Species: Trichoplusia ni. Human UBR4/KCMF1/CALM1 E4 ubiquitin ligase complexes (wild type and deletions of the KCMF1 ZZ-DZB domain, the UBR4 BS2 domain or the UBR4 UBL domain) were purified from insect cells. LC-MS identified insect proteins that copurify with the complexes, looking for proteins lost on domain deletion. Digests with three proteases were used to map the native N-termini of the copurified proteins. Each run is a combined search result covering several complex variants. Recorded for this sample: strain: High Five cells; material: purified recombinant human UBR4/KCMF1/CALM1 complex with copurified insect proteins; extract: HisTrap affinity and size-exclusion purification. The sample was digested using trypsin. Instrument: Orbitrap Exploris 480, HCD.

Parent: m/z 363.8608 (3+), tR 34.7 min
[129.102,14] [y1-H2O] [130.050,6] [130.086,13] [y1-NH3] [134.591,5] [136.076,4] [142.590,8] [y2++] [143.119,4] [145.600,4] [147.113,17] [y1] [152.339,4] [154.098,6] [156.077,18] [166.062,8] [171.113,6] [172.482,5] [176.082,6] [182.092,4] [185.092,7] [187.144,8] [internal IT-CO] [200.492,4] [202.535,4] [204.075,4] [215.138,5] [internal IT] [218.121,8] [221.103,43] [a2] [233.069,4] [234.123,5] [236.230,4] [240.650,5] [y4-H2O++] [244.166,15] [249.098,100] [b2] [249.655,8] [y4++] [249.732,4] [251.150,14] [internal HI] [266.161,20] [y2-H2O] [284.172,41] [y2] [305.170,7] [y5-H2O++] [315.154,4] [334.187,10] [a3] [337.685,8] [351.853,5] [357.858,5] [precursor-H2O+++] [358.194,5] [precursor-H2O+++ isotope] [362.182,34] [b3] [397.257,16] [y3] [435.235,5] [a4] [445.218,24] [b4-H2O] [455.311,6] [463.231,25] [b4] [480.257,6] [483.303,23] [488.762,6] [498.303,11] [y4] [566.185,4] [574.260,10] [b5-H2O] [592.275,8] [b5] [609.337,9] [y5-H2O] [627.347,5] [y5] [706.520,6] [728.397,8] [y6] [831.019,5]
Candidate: (-17.03)-QHITETLHK
P(correct): 99%
Modified residues: cyclisation to pyroglutamate on the N-terminus
Chemical formula: C48H76N14O15
Explained intensity: 69%
Source protein: Uncharacterized protein LOC113494730 (LOC113494730, A0A7E5VL01)